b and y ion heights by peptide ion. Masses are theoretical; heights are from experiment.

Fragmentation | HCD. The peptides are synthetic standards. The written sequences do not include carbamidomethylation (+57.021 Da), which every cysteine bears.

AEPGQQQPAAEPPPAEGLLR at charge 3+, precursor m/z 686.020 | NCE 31
175.119	28	y(1)
201.087	42	b(2)
288.203	10	y(2)
298.140	15	b(3)
378.224	12	y(7)++
426.751	100	y(8)++
475.277	97	y(9)++
483.220	8	b(5)
587.351	8	y(5)
611.278	7	b(6)
739.337	7	b(7)
755.441	53	y(7)
836.390	6	b(8)
851.450	1	y(16)++
852.494	49	y(8)
879.960	2	y(17)++
907.427	30	b(9)
949.547	59	y(9)
978.464	7	b(10)
1078.589	10	y(10)
1107.506	7	b(11)
1149.626	3	y(11)
1220.663	1	y(12)
1317.716	5	y(13)

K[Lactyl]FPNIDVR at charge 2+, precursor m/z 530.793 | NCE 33
175.119	7	y(1)
274.187	37	y(2)
348.192	5	b(2)
357.201	11	y(6)++
389.214	3	y(3)
430.735	1	y(7)++
445.245	1	b(3)
502.298	3	y(4)
616.341	7	y(5)
672.372	1	b(5)
713.394	100	y(6)
860.462	7	y(7)

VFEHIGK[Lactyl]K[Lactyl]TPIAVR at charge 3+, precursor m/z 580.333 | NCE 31
175.119	13	y(1)
229.658	1	y(4)++
247.144	6	b(2)
278.184	14	y(5)++
328.708	1	y(6)++
342.179	1	b(6)++
345.224	16	y(3)
376.187	1	b(3)
428.766	1	y(7)++
442.237	2	b(7)++
458.309	8	y(4)
513.246	5	b(4)
528.824	1	y(8)++
542.295	3	b(8)++
555.361	100	y(5)
557.335	1	y(9)++
592.819	8	b(9)++
613.877	1	y(10)++
626.330	9	b(5)
641.346	1	b(10)++
656.409	18	y(6)
682.406	4	y(11)++
683.351	4	b(6)
746.928	2	y(12)++
782.940	1	b(13)++
820.462	6	y(13)++
856.525	8	y(7)
883.467	17	b(7)
1056.641	1	y(8)
1083.583	3	b(8)
1113.663	5	y(9)
1184.631	2	b(9)
1226.747	2	y(10)
1465.805	1	b(12)

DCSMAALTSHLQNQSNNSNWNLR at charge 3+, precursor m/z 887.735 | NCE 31
175.119	100	y(1)
276.065	62	b(2)
288.203	8	y(2)
363.097	34	b(3)
402.246	24	y(3)
452.225	1	y(7)++
565.174	18	b(5)
588.325	13	y(4)
636.212	14	b(6)
658.292	3	b(12)++
702.368	5	y(5)
749.296	7	b(7)
779.343	8	b(14)++
789.400	27	y(6)
862.914	14	y(14)++
879.880	4	b(16)++
903.443	55	y(7)
906.430	16	y(15)++
956.954	9	y(16)++
1013.496	36	y(17)++
1017.486	20	y(8)
1049.015	31	y(18)++
1074.434	1	b(10)
1084.533	51	y(19)++
1104.518	61	y(9)
1150.053	4	y(20)++
1193.569	38	y(21)++
1232.577	9	y(10)
1346.620	11	y(11)
1474.678	49	y(12)
1587.762	8	y(13)
1724.821	5	y(14)
1811.853	3	y(15)

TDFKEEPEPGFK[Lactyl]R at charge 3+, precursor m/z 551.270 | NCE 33
175.119	11	y(1)
217.082	15	b(2)
338.692	58	y(5)++
364.150	4	b(3)
375.235	4	y(2)
375.669	1	b(6)++
424.195	3	b(7)++
492.245	2	b(4)
522.303	8	y(3)
579.325	37	y(4)
621.288	6	b(5)
644.830	2	y(10)++
676.378	100	y(5)
718.364	2	y(11)++
750.330	21	b(6)
805.420	1	y(6)
847.383	3	b(7)
902.473	5	y(7)
976.426	6	b(8)
1031.516	1	y(8)
1160.558	2	y(9)

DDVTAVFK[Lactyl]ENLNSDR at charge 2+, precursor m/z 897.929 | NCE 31
175.119	100	y(1)
231.061	12	b(2)
290.146	16	y(2)
330.130	15	b(3)
377.178	5	y(3)
431.177	27	b(4)
491.221	17	y(4)
604.305	8	y(5)
718.348	22	y(6)
748.351	11	b(7)
753.360	5	b(13)++
782.902	2	y(13)++
847.390	11	y(7)
948.467	4	b(8)
1047.506	25	y(8)
1293.643	65	y(10)
1364.680	28	y(11)
1465.728	5	y(12)

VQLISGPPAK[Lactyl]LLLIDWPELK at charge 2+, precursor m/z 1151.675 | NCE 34
147.113	5	y(1)
228.134	100	b(2)
260.197	11	y(2)
341.218	46	b(3)
389.239	3	y(3)
454.302	3	b(4)
486.292	34	y(4)
672.372	30	y(5)
787.398	14	y(6)
853.000	16	y(14)++
900.483	8	y(7)
1013.567	10	y(8)
1126.651	9	y(9)
1239.735	7	y(10)
1439.851	5	y(11)
1607.941	5	y(13)
1704.994	9	y(14)
1762.015	3	y(15)
1849.047	6	y(16)

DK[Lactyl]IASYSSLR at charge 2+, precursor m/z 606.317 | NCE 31
175.119	18	y(1)
288.203	1	y(2)
316.150	100	b(2)
356.685	1	y(6)++
375.235	4	y(3)
419.203	2	b(7)++
429.234	21	b(3)
448.745	1	y(8)++
462.267	7	y(4)
500.271	2	b(4)
519.261	1	b(9)++
625.330	11	y(5)
712.362	42	y(6)
750.367	1	b(6)
783.400	98	y(7)
896.484	77	y(8)

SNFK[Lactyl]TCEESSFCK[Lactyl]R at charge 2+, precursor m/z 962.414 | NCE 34
175.119	41	y(1)
202.082	100	b(2)
349.151	35	b(3)
375.235	16	y(2)
549.267	9	b(4)
1389.563	5	b(11)
1836.789	5	y(13)

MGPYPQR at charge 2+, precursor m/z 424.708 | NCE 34
175.119	18	y(1)
189.069	6	b(2)
282.150	2	y(4)++
286.122	6	b(3)
303.178	3	y(2)
330.677	7	y(5)++
359.188	1	y(6)++
400.230	100	y(3)
449.185	1	b(4)
563.294	31	y(4)
660.346	24	y(5)
717.368	46	y(6)

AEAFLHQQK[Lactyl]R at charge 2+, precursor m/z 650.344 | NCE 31
175.119	52	y(1)
201.087	42	b(2)
272.124	84	b(3)
384.709	43	y(5)++
419.193	14	b(4)
441.251	14	y(6)++
503.294	18	y(3)
514.785	16	y(7)++
532.277	2	b(5)
550.304	44	y(8)++
614.825	16	y(9)++
631.352	26	y(4)
669.336	8	b(6)
768.411	100	y(5)
797.394	5	b(7)
881.495	43	y(6)
925.453	5	b(8)
1028.564	8	y(7)
1099.601	6	y(8)

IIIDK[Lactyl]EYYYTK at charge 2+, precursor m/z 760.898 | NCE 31
147.113	50	y(1)
227.175	100	b(2)
248.160	25	y(2)
328.205	5	b(5)++
340.259	3	b(3)
411.224	30	y(3)
455.286	5	b(4)
574.287	33	y(4)
647.814	3	y(9)++
784.445	1	b(6)
866.393	35	y(6)
947.508	6	b(7)
1066.509	13	y(7)
1110.572	9	b(8)
1181.536	40	y(8)
1294.620	32	y(9)
1407.704	6	y(10)

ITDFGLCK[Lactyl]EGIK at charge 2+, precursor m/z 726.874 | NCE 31
147.113	61	y(1)
215.139	100	b(2)
260.197	1	y(2)
317.218	18	y(3)
330.166	31	b(3)
446.261	10	y(4)
477.234	3	b(4)
534.256	11	b(5)
568.768	2	b(9)++
646.377	8	y(5)
647.340	55	b(6)
653.821	4	b(11)++
976.513	15	y(8)
1306.635	9	b(11)
1339.656	4	y(11)